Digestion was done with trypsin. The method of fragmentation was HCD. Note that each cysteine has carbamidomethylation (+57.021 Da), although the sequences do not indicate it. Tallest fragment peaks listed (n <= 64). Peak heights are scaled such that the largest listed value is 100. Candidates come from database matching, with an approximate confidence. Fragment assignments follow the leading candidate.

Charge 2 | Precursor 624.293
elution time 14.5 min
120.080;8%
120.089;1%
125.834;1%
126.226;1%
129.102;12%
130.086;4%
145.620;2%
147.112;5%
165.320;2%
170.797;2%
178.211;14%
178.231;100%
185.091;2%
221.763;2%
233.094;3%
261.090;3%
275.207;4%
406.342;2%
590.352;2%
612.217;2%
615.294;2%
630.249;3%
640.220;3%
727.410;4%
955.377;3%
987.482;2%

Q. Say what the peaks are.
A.
m/z 147.112: y1
m/z 275.207: y2
m/z 590.352: y5
m/z 727.410: y6
m/z 987.482: y8
m/z 261.090: b2
m/z 129.102: y1-H2O
m/z 130.086: y1-NH3
m/z 640.220: b5-H2O
m/z 955.377: b8-H2O
m/z 233.094: a2
m/z 615.294: precursor-H2O^2+

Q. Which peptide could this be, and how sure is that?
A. EMMEHLSDKK [99%]